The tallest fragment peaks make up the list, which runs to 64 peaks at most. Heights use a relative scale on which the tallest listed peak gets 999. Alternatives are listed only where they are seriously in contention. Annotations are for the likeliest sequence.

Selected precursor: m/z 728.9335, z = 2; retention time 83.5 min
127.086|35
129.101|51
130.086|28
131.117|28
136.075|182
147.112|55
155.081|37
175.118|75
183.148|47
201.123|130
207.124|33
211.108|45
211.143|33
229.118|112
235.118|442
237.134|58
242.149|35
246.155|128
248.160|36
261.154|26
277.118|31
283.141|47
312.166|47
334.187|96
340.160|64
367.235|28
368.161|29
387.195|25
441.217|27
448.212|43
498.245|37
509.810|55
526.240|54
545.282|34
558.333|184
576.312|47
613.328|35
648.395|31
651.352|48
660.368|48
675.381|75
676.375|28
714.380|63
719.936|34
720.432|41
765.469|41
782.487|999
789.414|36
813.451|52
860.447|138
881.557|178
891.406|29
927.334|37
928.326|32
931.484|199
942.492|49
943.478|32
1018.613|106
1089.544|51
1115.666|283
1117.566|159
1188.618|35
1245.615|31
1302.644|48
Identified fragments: 175.118: y1 +R, 782.487: y7, 881.557: y8 +V, 1018.613: y9 +H, 509.810: y9(2+), 1115.666: y10 +P, 558.333: y10(2+), 229.118: b2 +EV, 576.312: b5 +LPH, 675.381: b6 +V, 211.108: b2-18, 201.123: a2, 183.148: internal LP-28, 207.124: internal PH-28, 211.143: internal LP, 235.118: internal PH, 237.134: internal HV, 242.149: internal IQ, 334.187: internal PHV, 367.235: internal VPLG
Possible peptides:
#1 EVLPHVPLGVIQR [99%]
Formula: C67H113N19O17
Mass error: -2.6 ppm
Explained intensity: 57%
Cleavages seen: 6 of 12
Protein match: Lipid droplet-regulating VLDL assembly factor AUP1 (AUP1, Q9Y679)
Residues: 306-318

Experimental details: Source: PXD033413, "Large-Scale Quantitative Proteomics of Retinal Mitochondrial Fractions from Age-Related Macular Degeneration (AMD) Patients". Species of origin: Homo sapiens. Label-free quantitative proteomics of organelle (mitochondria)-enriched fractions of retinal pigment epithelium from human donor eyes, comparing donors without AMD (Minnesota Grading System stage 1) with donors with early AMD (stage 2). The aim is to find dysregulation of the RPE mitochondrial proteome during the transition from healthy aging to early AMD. Sample details: material: retinal pigment epithelium, organelle-enriched fraction; clinical group: no AMD (Minnesota Grading System stage 1). Digestion was done with trypsin. The mass spectrometer used for acquisition was Orbitrap Fusion Lumos.